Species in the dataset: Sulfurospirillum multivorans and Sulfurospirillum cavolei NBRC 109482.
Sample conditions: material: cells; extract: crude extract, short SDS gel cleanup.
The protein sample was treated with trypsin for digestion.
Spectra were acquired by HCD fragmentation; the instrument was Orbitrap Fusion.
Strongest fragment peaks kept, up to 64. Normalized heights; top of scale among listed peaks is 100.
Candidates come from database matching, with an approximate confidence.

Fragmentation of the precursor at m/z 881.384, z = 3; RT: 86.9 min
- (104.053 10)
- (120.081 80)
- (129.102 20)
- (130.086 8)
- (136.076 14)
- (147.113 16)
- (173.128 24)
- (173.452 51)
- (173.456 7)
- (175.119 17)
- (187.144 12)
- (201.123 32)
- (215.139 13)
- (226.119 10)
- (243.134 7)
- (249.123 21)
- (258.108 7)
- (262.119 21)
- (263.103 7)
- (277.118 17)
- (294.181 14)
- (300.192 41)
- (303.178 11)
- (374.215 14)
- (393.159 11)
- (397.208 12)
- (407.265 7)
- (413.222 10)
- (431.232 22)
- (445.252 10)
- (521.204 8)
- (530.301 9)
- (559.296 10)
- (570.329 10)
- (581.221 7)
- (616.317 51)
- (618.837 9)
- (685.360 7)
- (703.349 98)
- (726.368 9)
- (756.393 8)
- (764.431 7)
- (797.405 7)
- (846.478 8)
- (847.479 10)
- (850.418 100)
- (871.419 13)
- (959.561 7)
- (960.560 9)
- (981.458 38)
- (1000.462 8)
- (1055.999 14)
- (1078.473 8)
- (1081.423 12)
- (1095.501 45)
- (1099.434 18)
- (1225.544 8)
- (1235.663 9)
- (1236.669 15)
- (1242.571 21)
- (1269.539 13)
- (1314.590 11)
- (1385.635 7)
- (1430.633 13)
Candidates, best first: {"EFFDSNSSNALGMFNMFSGNAAQR": "99%"}
Modifications: none
Chemical formula: C113H164N32O38S2
Theoretical neutral mass: 2641.1326 Da
Cleavages seen: 15 of 23
From protein: Protein translocase subunit SecY (secY, A0A2D3WE80)
Organism: Sulfurospirillum cavolei
Stretches of unproven order: E1-F2, F3-A10
Marked peaks: 104.053 immonium M, 120.081 immonium F, 175.119 y1, 249.123 a2, 262.119 internal FN, 263.103 internal FD, 277.118 b2, 303.178 y2, 374.215 y3, 393.159 internal MFN, 445.252 y4, 521.204 b4-H2O, 559.296 y5, 616.317 y6, 703.349 y7, 850.418 y8, 981.458 y9, 1078.473 y10-NH3, 1081.423 b10-H2O, 1095.501 y10, 1099.434 b10, 1225.544 y11-NH3, 1242.571 y11, 1269.539 b12, 1430.633 y13